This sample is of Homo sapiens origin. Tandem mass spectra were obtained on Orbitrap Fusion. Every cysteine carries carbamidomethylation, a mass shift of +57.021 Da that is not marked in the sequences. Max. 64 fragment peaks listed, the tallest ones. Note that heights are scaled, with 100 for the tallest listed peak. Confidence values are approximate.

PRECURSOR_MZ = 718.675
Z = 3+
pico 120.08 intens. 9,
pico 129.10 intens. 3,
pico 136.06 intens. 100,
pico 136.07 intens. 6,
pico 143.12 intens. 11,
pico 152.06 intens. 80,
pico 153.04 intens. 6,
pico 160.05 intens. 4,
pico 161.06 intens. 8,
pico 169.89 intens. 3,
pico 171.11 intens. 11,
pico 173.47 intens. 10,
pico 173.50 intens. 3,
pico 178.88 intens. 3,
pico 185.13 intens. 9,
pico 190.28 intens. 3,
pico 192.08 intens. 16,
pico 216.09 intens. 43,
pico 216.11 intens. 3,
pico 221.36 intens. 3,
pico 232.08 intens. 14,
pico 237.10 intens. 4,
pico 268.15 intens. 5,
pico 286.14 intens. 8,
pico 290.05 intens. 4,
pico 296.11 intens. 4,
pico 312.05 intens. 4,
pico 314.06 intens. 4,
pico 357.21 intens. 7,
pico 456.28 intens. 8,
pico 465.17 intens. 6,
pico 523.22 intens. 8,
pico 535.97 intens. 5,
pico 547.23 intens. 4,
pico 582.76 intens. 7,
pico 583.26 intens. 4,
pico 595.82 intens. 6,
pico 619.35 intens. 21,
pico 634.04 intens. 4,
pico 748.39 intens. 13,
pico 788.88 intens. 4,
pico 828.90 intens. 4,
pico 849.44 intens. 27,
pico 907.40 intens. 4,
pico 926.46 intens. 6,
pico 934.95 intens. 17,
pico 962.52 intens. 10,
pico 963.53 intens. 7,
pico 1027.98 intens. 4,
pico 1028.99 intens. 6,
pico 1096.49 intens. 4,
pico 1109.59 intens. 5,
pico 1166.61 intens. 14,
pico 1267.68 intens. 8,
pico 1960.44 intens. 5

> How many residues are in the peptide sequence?
Residues: 19.

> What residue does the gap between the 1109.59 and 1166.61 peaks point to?
Observed difference: 57.02. Matching residue: glycine (G). Residue mass: 57.02.

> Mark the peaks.
| m/z | ion |
|---|---|
| 185.13 | y1 +R[+10.0083] |
| 357.21 | y3 +AT |
| 456.28 | y4 +V |
| 619.35 | y5 +Y |
| 748.39 | y6 +E |
| 849.44 | y7 +T |
| 962.52 | y8 +L |
| 1109.59 | y9 +F |
| 1166.61 | y10 +G |
| 1267.68 | y11 +T |
| 828.90 | y14++ +HDH |
| 1027.98 | y18++ |
| 171.11 | b2 +VA |
| 286.14 | b3 +D |
| 523.22 | b10++ |
| 926.46 | y16-NH3++ |
| 143.12 | a2 |
| 465.17 | internal DPDH |
| 120.08 | imm(F) |
| 136.07 | imm(Y) |
| 963.53 | y8 M+1 |

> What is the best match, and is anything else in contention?
VADPDHDHTGFLTEYVATR[+10.0083]
Estimated probability: 99%

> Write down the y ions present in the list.
y1, y3, y4, y5, y6, y7, y8, y9, y10, y11, y14 and y18.

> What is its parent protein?
Mitogen-activated protein kinase 1 (MAPK1, P28482), residues 173 to 191.

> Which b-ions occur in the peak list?
b2, b3 and b10.